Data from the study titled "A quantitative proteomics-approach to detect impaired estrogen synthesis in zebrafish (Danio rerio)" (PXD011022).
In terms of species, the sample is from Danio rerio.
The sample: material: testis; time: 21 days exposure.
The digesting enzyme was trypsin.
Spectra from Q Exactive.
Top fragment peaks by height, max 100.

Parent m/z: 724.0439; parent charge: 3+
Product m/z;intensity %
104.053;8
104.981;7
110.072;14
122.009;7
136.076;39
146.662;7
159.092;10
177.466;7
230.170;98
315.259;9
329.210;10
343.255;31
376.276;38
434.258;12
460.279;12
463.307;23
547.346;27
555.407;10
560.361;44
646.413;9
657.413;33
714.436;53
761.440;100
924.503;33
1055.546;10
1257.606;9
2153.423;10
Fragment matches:
376.28 → y1 +K[+229.1629]
463.31 → y2 +S
560.36 → y3 +P
657.41 → y4 +P
329.21 → y4(2+)
714.44 → y5 +G
434.26 → b2 +[+229.1629]-FG
547.35 → b3 +I
646.41 → b4 +V
761.44 → b5 +D
924.50 → b6 +Y
1055.55 → b7 +M
1257.61 → b9 +SD
104.05 → imm. M
136.08 → imm. Y
230.17 → cleaved tag
Matches:
  [+229.1629]-FGIVDYMSDQAGPPSK[+229.1629], confident, 99%
PTMs: a TMT 6/10/11-plex tag on the N-terminus and a TMT 6/10/11-plex tag on K16; Calculated mass: 2169.1182 Da; Error: -3.8 ppm; Share of listed intensity explained: 81%; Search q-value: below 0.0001; From protein: Protein disulfide-isomerase A4 (pdia4, Q1ECX9); Location: 270-285; Organism: Danio rerio